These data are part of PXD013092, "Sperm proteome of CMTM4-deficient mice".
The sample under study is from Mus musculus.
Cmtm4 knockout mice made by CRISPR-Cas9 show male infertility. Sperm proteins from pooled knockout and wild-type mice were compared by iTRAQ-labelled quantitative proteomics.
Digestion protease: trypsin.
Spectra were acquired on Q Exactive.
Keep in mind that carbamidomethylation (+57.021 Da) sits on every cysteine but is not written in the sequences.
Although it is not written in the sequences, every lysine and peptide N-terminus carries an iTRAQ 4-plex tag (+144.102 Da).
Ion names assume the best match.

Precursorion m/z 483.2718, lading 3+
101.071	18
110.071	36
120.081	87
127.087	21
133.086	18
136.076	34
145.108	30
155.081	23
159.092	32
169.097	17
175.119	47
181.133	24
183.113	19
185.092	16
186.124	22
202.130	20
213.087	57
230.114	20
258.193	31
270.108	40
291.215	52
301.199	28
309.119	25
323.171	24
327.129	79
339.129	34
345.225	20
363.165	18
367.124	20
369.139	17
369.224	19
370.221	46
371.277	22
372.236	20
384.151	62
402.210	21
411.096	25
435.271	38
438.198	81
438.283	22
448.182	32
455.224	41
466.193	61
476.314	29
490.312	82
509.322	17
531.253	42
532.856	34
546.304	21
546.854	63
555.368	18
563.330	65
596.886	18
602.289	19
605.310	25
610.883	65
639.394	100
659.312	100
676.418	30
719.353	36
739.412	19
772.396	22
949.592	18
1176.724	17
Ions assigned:
175.119	y1 +R
435.271	y3 +FL
563.330	y4 +Q
676.418	y5 +L
402.210	b2 +EQ
531.253	b3 +E
602.289	b4 +A
659.312	b5 +G
772.396	b6 +L
546.304	y4-NH3
101.071	Imm-Q
120.081	Imm-F
145.108	whole tag
Top hit: EQEAGLLQFLR (99%)
Elemental formula: C62[13C]3H106N17[15N]O19; Matched intensity: 24%; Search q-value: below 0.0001; Observed mass: 1446.794 Da; Order taken from the database: E1-Q2, F9-L10